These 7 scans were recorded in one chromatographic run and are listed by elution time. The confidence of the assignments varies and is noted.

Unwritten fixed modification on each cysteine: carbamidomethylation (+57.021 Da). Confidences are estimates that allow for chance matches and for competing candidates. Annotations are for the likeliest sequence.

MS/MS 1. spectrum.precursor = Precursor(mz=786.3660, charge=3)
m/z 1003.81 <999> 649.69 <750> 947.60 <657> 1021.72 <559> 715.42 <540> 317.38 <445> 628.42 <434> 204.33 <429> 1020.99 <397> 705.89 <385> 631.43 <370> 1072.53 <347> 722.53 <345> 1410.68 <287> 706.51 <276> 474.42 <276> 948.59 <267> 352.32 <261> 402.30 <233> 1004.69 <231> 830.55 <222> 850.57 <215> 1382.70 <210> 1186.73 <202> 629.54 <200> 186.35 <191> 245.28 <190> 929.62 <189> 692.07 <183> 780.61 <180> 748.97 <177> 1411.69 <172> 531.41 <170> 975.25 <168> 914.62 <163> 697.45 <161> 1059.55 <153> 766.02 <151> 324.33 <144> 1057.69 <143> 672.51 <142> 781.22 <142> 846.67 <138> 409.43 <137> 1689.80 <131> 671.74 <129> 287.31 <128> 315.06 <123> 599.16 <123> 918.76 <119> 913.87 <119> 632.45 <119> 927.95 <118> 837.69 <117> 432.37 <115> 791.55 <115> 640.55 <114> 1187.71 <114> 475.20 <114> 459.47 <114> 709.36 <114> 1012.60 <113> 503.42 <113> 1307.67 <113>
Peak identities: nothing assigned
Match: no confident match
Precursor neutral mass: 2356.076 Da

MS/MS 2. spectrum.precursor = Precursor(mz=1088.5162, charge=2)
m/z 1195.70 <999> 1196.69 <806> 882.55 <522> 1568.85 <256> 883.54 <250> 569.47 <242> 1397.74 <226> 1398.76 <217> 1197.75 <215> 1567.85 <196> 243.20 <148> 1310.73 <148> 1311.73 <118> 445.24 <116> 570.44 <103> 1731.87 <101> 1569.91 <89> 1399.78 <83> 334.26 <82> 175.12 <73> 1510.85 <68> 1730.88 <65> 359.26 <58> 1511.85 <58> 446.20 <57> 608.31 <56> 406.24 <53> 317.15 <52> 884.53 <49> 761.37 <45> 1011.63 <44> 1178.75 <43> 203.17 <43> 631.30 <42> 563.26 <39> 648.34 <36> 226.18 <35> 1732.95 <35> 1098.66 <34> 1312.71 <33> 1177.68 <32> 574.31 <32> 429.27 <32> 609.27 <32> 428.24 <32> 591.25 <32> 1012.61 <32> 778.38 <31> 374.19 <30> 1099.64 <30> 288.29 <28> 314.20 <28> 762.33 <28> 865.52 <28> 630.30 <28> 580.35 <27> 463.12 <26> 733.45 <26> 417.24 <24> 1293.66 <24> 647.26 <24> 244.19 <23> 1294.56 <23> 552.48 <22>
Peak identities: 1195.70 = y11, 1196.69 = y11 isotope, 882.55 = y8, 883.54 = y8 isotope, 569.47 = y5, 1397.74 = y13, 1398.76 = y13 isotope, 1567.85 = y15, 1310.73 = y12, 1311.73 = y12 isotope, 570.44 = y5 isotope, 1510.85 = y14, 1730.88 = y16, 359.26 = y3, 1511.85 = y14 isotope, 446.20 = b4, 317.15 = b3, 761.37 = b7-H2O, 1011.63 = y9, 1178.75 = y11-NH3, 203.17 = b2, 648.34 = b6-H2O, 1098.66 = y10, 1177.68 = y11-H2O, 429.27 = b4-NH3, 609.27 = b5, 428.24 = b4-H2O, 591.25 = b5-H2O, 1012.61 = y9 isotope, 1099.64 = y10 isotope, 288.29 = y2, 865.52 = y8-NH3, 1293.66 = y12-NH3, 1294.56 = b12, 552.48 = y5-NH3
Match: AMNQ(+0.98)YGLSDPSEPSEPIALR
Reliability: 60%
Competing matches: AMNQYGLSDPSEPSEPIALR with an M+1 precursor 10%
Precursor neutral mass: 2175.018 Da

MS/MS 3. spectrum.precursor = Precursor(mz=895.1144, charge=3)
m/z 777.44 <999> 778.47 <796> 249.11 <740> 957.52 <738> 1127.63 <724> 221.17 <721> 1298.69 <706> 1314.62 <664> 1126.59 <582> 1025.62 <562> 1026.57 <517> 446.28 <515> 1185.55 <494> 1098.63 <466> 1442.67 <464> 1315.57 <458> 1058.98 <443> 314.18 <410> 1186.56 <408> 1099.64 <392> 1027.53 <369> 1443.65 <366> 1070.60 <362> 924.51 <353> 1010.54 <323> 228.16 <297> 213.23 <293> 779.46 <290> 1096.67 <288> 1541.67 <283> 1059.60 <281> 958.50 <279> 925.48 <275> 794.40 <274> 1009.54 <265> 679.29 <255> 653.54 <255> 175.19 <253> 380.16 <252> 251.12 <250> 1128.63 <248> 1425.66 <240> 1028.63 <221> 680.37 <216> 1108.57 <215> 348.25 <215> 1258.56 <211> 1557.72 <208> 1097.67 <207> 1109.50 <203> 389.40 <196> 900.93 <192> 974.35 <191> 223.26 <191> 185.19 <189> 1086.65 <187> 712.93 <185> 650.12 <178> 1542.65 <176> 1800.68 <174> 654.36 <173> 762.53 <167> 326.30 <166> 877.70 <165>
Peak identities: nothing assigned
Match: no reliable match
Precursor neutral mass: 2682.321 Da

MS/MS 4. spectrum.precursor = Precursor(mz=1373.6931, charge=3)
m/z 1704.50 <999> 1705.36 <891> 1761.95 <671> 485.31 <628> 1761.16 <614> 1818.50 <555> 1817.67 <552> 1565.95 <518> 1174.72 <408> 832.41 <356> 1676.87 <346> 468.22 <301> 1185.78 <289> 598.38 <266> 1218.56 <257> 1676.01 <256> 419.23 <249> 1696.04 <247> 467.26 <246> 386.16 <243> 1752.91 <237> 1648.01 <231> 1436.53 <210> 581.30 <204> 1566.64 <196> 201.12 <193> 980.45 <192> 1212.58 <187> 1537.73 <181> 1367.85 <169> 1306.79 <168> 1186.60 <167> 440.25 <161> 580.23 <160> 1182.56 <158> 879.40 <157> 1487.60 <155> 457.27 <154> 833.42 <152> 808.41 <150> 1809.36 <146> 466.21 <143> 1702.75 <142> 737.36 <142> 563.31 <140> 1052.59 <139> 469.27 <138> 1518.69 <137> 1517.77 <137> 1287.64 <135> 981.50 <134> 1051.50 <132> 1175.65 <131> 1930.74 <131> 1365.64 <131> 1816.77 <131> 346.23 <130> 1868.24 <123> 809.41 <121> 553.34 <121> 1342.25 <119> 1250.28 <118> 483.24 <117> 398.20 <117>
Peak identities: 1704.50 = y33++, 485.31 = b5, 1761.16 = y34++, 1817.67 = y35++, 1565.95 = y30++, 1174.72 = y10, 832.41 = y7, 468.22 = b5-NH3, 1185.78 = y21++, 598.38 = b6, 1676.01 = y32++, 419.23 = y3, 467.26 = b5-H2O, 386.16 = b4, 1436.53 = y27++, 581.30 = b6-NH3, 201.12 = b2, 1537.73 = y29++, 1306.79 = y24++ or y38+++, 1182.56 = b25++, 457.27 = a5, 833.42 = y7 isotope, 808.41 = b9-NH3, 1518.69 = y13 isotope, 1517.77 = y13, 1287.64 = y11, 1175.65 = y10 isotope, 1342.25 = y25++
Match: SLANVILGGYGTTSTAGGKPMEISGTHTEINLDNAIDMIR with an M+1 precursor
Reliability: 85%
Competing matches: nothing close
Formula: C175H289N49O61S2
Precursor neutral mass: 4118.057 Da (M+1 peak)

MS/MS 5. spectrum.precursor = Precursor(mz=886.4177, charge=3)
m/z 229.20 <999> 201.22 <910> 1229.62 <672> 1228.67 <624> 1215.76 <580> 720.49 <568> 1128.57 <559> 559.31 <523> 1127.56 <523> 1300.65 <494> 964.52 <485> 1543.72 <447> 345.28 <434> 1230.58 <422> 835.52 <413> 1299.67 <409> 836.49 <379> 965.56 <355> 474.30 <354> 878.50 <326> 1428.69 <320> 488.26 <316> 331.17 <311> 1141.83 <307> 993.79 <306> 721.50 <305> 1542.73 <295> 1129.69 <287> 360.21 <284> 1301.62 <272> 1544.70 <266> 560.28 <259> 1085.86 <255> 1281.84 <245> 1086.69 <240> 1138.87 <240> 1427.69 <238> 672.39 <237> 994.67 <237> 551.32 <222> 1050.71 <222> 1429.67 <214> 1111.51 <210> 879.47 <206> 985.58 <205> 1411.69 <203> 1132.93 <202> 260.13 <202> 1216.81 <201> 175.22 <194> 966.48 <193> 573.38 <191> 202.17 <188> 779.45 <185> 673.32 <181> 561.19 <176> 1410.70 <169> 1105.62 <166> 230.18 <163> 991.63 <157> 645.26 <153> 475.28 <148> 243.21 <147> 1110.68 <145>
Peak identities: 229.20 = b2, 201.22 = a2, 1228.67 = y10, 720.49 = y6, 559.31 = b5, 1127.56 = y9, 964.52 = y8, 345.28 = y3, 835.52 = y7, 1299.67 = y11, 965.56 = y8 isotope, 474.30 = y4, 488.26 = b4, 993.79 = y17++, 721.50 = y6 isotope, 1542.73 = y13, 360.21 = b3, 560.28 = b5 isotope, 1085.86 = y19++, 1427.69 = y12, 672.39 = b6, 1411.69 = b13-H2O, 175.22 = y1, 573.38 = y5, 1410.70 = y12-NH3, 475.28 = y4 isotope
Match: PMMQAISNNKDQATYEDFVEGLR
Reliability: 99%
Competing matches: nothing close
Formula: C113H177N31O39S2
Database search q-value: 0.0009
Precursor neutral mass: 2656.231 Da

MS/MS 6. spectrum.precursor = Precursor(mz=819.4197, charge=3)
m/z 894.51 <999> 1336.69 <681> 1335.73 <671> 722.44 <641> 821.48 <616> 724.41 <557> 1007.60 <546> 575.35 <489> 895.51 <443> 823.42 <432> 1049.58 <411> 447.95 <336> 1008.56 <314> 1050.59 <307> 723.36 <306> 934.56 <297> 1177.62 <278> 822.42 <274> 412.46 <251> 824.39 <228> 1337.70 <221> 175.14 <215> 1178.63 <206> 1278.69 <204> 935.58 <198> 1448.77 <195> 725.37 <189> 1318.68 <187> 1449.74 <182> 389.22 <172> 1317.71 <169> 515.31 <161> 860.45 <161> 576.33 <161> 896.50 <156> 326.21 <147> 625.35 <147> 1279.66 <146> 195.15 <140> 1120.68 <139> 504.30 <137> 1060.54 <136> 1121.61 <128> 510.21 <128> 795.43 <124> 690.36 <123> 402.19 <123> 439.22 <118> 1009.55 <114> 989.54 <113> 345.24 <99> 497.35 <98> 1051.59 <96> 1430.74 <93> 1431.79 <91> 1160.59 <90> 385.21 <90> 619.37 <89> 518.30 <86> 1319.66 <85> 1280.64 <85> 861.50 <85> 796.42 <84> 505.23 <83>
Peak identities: 894.51 = b9, 1336.69 = y12, 722.44 = y6, 821.48 = y7, 724.41 = b7, 1007.60 = b10, 575.35 = y5, 895.51 = b9 isotope, 823.42 = b8, 1049.58 = y9, 447.95 = b9++, 1008.56 = b10 isotope, 1050.59 = y9 isotope, 723.36 = y6 isotope, 934.56 = y8, 1177.62 = b12, 822.42 = y7 isotope, 412.46 = b8++, 824.39 = b8 isotope, 1337.70 = y12 isotope, 175.14 = y1, 1178.63 = y10, 1278.69 = b13, 935.58 = y8 isotope, 1318.68 = y12-H2O, 389.22 = y3, 576.33 = y5 isotope, 326.21 = b3, 625.35 = b6, 195.15 = b2, 1120.68 = b11, 504.30 = b10++, 510.21 = b5, 795.43 = a8, 439.22 = b4, 989.54 = b10-H2O, 1160.59 = y10-H2O, 518.30 = y4, 1319.66 = y12-H2O isotope
Match: GHMLADVVAIIGTQ(+0.98)DIVFGEVDR
Reliability: 95%
Competing matches: nothing close
Formula: C108H174N28O35S
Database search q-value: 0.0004
Precursor neutral mass: 2455.237 Da

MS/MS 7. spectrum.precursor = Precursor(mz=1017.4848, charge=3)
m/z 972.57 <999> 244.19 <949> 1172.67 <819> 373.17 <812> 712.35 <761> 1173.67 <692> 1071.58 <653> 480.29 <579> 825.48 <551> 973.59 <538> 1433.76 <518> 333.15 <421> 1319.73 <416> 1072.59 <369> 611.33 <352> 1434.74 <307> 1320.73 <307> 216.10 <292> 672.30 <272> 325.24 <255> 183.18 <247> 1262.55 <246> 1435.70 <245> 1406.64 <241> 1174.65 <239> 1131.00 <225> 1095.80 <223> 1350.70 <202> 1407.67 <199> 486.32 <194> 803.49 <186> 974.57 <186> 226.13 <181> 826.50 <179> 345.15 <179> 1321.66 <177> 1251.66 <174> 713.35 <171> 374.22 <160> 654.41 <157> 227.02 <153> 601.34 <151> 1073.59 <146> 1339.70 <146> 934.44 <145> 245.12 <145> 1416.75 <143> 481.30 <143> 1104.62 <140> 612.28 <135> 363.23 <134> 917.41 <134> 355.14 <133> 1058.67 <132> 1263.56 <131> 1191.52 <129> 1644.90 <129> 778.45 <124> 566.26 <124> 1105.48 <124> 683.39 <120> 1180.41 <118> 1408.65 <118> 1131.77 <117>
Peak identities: 972.57 = y8, 244.19 = b2, 1172.67 = y10, 373.17 = b3, 712.35 = y6, 1173.67 = y10 isotope, 1071.58 = y9, 480.29 = y4, 825.48 = y7, 973.59 = y8 isotope, 1433.76 = y12, 333.15 = y3, 1319.73 = y11, 1072.59 = y9 isotope, 611.33 = y5, 1434.74 = y12 isotope, 1320.73 = y11 isotope, 216.10 = a2, 672.30 = b6, 1262.55 = b11, 1406.64 = b13, 1407.67 = b13 isotope, 486.32 = b4, 803.49 = b7, 226.13 = b2-H2O, 826.50 = y7 isotope, 345.15 = a3, 713.35 = y6 isotope, 374.22 = b3 isotope, 601.34 = b5, 934.44 = b8, 1416.75 = y12-NH3, 481.30 = y4 isotope, 612.28 = y5 isotope, 917.41 = b8-NH3, 355.14 = b3-H2O, 1058.67 = y19++, 1263.56 = b11 isotope, 1191.52 = b10
Match: NEELDAMMKEASGPINFTVFLTMFGEK with an M+1 precursor
Reliability: 85%
Competing matches: NEELDAMMKEASGPIN(+0.98)FTVFLTMFGEK 5%
Formula: C135H209N31O43S3
Precursor neutral mass: 3049.433 Da (M+1 peak)

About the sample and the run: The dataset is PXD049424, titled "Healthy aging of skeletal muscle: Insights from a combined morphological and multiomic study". Derived from Homo sapiens. Sample conditions: material: skeletal muscle biopsy; clinical group: healthy (no neuromuscular disorder); extract: whole tissue protein lysate, tryptic digest. The enzyme used for digestion was trypsin. The mass spectrometer used was Orbitrap Fusion Lumos, with HCD as the fragmentation method. Fragment tolerance: 0.5 m/z.